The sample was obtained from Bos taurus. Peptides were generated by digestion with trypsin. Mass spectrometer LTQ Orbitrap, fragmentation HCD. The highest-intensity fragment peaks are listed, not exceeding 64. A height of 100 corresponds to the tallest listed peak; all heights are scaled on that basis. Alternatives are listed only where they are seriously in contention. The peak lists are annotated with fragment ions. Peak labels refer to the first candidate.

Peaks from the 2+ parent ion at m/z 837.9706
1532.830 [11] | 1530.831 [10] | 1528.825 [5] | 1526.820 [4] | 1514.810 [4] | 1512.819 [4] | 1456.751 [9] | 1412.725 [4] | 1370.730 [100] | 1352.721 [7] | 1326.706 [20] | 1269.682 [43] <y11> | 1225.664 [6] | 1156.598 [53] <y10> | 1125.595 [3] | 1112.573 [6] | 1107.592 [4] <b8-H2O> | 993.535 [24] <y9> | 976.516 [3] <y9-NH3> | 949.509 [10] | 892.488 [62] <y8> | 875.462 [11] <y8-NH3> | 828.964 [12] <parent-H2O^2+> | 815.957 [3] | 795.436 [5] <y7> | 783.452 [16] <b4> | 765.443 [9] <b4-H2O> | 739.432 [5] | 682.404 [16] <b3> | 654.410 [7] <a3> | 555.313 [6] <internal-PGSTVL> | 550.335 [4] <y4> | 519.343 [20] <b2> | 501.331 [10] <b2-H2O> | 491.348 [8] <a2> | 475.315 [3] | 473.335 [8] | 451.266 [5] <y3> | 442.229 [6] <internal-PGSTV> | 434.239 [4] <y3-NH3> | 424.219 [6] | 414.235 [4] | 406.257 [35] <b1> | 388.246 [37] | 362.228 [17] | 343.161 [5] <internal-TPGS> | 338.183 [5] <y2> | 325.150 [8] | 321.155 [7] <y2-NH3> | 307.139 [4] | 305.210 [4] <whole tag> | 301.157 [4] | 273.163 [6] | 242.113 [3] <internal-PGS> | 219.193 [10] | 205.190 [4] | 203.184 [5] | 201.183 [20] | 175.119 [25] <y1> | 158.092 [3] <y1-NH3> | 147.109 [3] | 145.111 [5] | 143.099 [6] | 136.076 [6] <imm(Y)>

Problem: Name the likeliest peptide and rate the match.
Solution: (+304.21)-TIYTPGSTVLYR
How sure: very strong
Runners-up: none

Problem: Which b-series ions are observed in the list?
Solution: b1, b2, b3 and b4.